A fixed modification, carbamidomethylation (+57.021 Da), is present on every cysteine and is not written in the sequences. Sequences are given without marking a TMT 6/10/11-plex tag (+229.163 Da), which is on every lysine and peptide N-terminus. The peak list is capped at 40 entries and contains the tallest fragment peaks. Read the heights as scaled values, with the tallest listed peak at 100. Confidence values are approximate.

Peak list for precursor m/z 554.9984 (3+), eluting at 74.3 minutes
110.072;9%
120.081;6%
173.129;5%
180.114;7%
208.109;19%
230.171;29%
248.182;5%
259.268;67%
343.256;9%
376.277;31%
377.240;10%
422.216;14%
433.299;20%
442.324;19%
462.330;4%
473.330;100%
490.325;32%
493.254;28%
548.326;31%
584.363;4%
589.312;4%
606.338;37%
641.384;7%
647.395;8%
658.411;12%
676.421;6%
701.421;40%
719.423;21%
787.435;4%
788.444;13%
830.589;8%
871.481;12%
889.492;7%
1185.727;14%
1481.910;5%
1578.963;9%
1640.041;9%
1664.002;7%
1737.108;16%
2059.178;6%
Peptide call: FIPNITTVN(deam)GK
Confidence: 99%
Chemical formula: C71[13C]8H129N15[15N]2O21
Error: -1.5 ppm
Intensity explained: 30%
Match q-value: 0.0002
From protein: Rqc2 homolog RqcH (rqcH, O34693)
Residues: 239-249
Protein's organism: Bacillus subtilis
Precursor neutral mass: 1661.973 Da
Stretches of unproven order: P3-N4, I5-T7
Labelled peaks: Imm-F 120.08 | whole tag 230.17 | y1 376.28 | b1 377.24 | y2 433.30 | a2 462.33 | b2 490.33 | y3 548.33 | y4 647.40 | b4 701.42

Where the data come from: The biological material was derived from Bacillus subtilis PY79. Sample conditions: strain: PY79; material: mature spores; extract: high pH reversed-phase peptide fraction; fraction: 6. The enzyme used for digestion was trypsin. MS instrument: Orbitrap Fusion.